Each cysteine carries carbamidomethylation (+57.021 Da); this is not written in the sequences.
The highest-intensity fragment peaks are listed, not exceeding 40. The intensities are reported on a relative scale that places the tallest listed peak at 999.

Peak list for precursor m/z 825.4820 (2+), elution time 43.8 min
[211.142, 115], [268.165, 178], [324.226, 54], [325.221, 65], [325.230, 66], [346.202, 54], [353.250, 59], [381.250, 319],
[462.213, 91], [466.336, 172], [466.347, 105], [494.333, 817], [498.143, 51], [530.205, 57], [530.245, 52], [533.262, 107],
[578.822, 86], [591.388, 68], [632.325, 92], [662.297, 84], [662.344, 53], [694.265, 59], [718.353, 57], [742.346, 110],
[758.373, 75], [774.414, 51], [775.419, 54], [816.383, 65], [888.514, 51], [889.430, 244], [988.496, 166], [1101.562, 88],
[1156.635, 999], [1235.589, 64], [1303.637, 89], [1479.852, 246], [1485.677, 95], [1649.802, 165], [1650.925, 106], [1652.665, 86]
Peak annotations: 211.142 = int LP; 268.165 = b3; 381.250 = b4; 466.336 = a5; 494.333 = b5; 578.822 = y12^2; 591.388 = b6; 1156.635 = y12; 1479.852 = y15
Ranking:
1) GLPLIPGTGAITLEAAR [90%]
Chemical formula: C74H128N20O22
Precursor mass error: -1.1 ppm
Bonds covered: 5 of 16
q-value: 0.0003
Protein: Biotin carboxylase (CCNA_03320, A0A0H3CBA7)
Taxon: Caulobacter vibrioides
Observed mass: 1648.949 Da
Order not shown by the fragments: G1-L2, G7-R17

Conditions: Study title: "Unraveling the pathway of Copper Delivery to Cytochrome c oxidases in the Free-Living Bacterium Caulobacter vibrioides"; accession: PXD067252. Derived from Caulobacter vibrioides NA1000. Experimental condition: strain: NA1000; material: whole cells. Protease used: trypsin. Acquisition instrument: timsTOF Pro.